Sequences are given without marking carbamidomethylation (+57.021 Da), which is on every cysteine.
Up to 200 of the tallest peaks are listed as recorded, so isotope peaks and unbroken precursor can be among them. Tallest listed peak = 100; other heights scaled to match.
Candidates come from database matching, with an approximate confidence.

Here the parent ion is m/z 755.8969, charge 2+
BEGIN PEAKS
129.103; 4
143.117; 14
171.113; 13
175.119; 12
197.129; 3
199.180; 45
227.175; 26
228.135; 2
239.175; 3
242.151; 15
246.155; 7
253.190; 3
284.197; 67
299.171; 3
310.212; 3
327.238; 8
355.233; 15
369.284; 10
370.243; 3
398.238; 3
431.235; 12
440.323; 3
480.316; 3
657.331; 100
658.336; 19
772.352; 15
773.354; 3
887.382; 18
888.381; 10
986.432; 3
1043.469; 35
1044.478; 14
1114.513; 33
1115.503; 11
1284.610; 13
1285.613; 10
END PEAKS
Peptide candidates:
1. ILGLAGVDDPEGQAR (firm)
Molecular formula: C64H107N19O23
Error: +0.3 ppm
Matched intensity: 90%
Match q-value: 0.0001
Residues whose order the peaks leave open: G6-V7, P10-E11, G12-Q13
Fragment matches: 175.12: y1, 246.16: y2, 431.24: y4, 657.33: y6, 772.35: y7, 887.38: y8, 1043.47: y10, 1114.51: y11, 1284.61: y13, 227.18: b2, 284.20: b3, 199.18: a2, 143.12: internal-LG-CO, 171.11: internal-LG, 228.14: internal-AGV, 242.15: internal-GLA, 299.17: internal-GLAG, 355.23: internal-LGLA, 658.34: y6 iso1, 773.35: y7 iso1, 888.38: y8 iso1, 1044.48: y10 iso1, 1285.61: y13 iso1

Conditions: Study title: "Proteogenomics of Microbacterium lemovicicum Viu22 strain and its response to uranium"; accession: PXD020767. Sample: Microbacterium sp. LEw-1055. Conditions of this sample: strain: Viu22. The protein sample was treated with trypsin for digestion. Spectrometer: Q Exactive HF.